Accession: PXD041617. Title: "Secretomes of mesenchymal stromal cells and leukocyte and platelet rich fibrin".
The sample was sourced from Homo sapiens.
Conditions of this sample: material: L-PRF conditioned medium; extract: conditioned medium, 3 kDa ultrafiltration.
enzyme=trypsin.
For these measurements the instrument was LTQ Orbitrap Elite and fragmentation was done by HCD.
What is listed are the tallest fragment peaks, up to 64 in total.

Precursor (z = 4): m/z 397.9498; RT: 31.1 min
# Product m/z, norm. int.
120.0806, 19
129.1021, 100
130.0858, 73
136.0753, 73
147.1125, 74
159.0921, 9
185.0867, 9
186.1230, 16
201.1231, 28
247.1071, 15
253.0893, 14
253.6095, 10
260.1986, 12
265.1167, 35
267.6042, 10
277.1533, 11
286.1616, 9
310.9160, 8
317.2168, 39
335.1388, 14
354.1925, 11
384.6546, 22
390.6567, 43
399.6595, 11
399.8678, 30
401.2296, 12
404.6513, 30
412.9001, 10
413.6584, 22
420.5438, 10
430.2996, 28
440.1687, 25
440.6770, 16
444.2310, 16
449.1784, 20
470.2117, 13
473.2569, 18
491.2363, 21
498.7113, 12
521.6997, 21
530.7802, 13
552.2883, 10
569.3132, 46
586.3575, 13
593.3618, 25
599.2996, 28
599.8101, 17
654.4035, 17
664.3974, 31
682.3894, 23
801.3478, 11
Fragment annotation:
y1 +K 147.1125
y2 +L 260.1986
y3 +G 317.2168
y4 +I 430.2996
y5 +Y 593.3618
y6 +A 664.3974
y7^2 +H 401.2296
y9^2 +GS 473.2569
y10^2 +D 530.7802
y11^2 +H 599.2996
y11^3 399.8678
b9^2 498.7113
y1-H2O 129.1021
y1-NH3 130.0858
a2 201.1231
int HD 253.0893
int YI 277.1533
Y immonium 136.0753
Suggested sequence: VEYHDGSHAYIGLK, probability 99%
Error: +1.2 ppm | Share of listed intensity explained: 52% | Bond coverage: 10 of 13 | Species: Homo sapiens | Measured neutral mass: 1587.770 Da | Residues whose order the peaks leave open: V1-Y3, G6-S7